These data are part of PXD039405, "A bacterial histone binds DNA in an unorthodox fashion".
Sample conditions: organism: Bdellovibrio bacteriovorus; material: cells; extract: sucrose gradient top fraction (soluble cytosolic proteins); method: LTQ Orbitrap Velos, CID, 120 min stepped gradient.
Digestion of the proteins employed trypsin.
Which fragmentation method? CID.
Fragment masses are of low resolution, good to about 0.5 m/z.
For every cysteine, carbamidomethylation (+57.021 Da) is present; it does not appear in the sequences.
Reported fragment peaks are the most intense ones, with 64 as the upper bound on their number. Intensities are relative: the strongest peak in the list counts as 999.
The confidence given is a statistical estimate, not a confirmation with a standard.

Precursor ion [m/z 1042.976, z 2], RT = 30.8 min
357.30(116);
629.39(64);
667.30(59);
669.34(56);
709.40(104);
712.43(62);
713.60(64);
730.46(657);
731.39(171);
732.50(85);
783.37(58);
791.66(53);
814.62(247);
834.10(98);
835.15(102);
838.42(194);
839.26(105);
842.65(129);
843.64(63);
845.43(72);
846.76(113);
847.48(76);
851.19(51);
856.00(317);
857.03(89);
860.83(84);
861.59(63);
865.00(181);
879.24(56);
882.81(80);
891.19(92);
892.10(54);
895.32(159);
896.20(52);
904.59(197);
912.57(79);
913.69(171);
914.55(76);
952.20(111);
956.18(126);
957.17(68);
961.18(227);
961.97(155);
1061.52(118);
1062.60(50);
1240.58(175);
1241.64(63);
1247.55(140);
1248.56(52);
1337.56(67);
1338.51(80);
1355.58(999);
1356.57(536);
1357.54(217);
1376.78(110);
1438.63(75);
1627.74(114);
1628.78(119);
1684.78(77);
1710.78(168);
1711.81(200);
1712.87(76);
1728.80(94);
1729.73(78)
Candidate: AEQSHREGESEDTGNTPIK
Match confidence: 99%
Also possible: none
Mods: none
Chemical formula: C83H133N27O36
Calculated monoisotopic mass: 2083.9407 Da
Intensity explained: 68%
Backbone bonds with an ion: 11 of 18
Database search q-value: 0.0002
Organism: Bdellovibrio bacteriovorus
Order not shown by the fragments: A1-Q3, S4-R6, S10-E11, G14-N15, I18-K19
Fragment assignments: 357.30 (y3), 629.39 (y6), 709.40 (b6), 712.43 (y7-H2O), 730.46 (y7), 731.39 (y7 iso1), 814.62 (b15 2+), 838.42 (b7), 839.26 (b7 iso1), 845.43 (y8), 856.00 (b16-H2O 2+), 865.00 (b16 2+), 879.24 (y16 2+), 895.32 (b8), 896.20 (b8 iso1), 913.69 (b17 2+), 1061.52 (y10), 1062.60 (y10 iso1), 1240.58 (b11), 1241.64 (b11 iso1), 1247.55 (y12), 1248.56 (y12 iso1), 1337.56 (b12-H2O), 1338.51 (b12-NH3), 1355.58 (b12), 1356.57 (b12 iso1), 1376.78 (y13), 1438.63 (b13-H2O), 1627.74 (b15), 1628.78 (b15 iso1), 1710.78 (b16-H2O), 1711.81 (b16-NH3), 1712.87 (b16-NH3 iso1), 1728.80 (b16), 1729.73 (b16 iso1)